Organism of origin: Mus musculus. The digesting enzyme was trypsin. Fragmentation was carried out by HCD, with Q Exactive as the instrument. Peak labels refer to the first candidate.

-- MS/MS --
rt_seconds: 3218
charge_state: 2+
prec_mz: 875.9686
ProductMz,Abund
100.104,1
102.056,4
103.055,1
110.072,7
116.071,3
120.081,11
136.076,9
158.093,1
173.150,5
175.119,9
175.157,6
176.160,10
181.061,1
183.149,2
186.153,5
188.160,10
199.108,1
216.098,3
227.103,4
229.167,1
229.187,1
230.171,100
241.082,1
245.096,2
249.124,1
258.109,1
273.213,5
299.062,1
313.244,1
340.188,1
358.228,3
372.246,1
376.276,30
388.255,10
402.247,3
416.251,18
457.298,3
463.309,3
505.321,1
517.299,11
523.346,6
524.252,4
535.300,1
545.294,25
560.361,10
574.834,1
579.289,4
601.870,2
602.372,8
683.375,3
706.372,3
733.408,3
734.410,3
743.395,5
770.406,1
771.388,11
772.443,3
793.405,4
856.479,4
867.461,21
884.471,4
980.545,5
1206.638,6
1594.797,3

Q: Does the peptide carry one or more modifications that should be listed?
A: Yes. The peptide carries the following: a TMT 6/10/11-plex tag on the N-terminus, carbamidomethylation on C8 and a TMT 6/10/11-plex tag on K10.

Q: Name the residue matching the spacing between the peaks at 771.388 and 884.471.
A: Observed difference: 113.083. Matching residue: leucine or isoleucine (L/I). Residue mass: 113.084.

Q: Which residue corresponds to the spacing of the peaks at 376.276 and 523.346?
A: The step is 147.070; phenylalanine (F) has residue mass 147.068 and matches it.

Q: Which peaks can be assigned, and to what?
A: 376.28 = y1 +K[+229.1629]; 523.35 = y2 +F; 683.38 = y3 +C[+57.0215]; 770.41 = y4 +S; 867.46 = y5 +P; 980.55 = y6 +L; 1206.64 = y8 +PE; 416.25 = b1 +[+229.1629]-W; 545.29 = b2 +E; 771.39 = b4 +PE; 884.47 = b5 +L; 388.26 = a1; 517.30 = a2; 743.40 = a4; 856.48 = a5; 340.19 = int. PEL; 102.06 = Imm-E; 120.08 = Imm-F; 230.17 = intact tag

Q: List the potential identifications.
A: [+229.1629]-WEPELPSC[+57.0215]FK[+229.1629], confident, 99%

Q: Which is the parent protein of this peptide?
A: Complement component receptor 1-like protein (Cr1l, Q64735), residues 329 to 338.